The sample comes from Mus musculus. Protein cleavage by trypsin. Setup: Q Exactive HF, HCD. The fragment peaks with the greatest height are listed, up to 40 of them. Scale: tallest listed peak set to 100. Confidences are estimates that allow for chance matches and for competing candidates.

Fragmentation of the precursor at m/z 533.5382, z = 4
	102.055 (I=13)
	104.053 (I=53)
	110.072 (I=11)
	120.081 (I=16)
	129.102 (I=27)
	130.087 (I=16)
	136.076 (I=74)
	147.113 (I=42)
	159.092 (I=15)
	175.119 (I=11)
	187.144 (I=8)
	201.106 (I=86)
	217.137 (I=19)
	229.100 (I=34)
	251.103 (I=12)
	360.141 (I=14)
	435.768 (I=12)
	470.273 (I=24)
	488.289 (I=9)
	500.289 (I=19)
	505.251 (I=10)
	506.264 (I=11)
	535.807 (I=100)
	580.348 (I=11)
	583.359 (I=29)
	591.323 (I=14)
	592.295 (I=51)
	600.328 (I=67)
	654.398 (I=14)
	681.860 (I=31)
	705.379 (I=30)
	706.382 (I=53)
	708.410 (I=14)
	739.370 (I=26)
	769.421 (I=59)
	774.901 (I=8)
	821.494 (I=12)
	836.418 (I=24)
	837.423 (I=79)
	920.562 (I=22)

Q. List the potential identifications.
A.
1) ARLELADYEAENLARLQR (99%)

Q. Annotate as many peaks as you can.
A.
102.055: imm. E
136.076: imm. Y
175.119: y1
435.768: y7 2+
470.273: b4
500.289: y8 2+
535.807: y9 2+
583.359: b5
591.323: y10-H2O 2+
600.328: y10 2+
654.398: b6
681.860: y11 2+
739.370: y12 2+
769.421: b7
774.901: y13 2+

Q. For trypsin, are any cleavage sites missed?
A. 2, namely after R2 and R15.